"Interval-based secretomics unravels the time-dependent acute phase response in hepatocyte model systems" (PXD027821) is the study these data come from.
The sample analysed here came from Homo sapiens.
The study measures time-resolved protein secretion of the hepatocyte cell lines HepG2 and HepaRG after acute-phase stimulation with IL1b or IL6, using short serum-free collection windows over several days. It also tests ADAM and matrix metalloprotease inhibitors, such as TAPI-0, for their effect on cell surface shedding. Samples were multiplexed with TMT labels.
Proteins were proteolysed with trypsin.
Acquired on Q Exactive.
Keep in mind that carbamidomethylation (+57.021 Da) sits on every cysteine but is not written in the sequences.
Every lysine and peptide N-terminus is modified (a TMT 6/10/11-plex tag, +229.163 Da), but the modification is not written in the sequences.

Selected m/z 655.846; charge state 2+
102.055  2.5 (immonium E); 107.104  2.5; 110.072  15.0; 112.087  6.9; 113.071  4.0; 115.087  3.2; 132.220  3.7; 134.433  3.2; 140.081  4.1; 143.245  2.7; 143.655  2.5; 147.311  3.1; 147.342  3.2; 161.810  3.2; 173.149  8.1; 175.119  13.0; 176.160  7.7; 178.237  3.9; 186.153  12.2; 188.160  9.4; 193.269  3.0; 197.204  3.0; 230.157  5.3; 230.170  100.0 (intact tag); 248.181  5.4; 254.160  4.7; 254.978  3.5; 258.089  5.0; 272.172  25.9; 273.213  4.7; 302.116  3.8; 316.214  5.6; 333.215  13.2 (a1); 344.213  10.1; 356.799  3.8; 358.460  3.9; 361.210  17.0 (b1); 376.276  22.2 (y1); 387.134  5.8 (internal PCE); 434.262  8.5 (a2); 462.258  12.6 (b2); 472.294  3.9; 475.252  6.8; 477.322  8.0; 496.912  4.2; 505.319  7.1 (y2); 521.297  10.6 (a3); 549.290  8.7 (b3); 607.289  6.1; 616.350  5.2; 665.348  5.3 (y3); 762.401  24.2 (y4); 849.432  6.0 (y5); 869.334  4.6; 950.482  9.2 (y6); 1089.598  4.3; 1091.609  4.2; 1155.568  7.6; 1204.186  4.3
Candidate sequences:
#1 MTSPCEK (99%)
Matched intensity: 49% | Bond coverage: 6 of 6 | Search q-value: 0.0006 | Protein match: Ecotropic viral integration site 5 protein homolog (EVI5, O60447) | Residues: 194-200 | Organism: Homo sapiens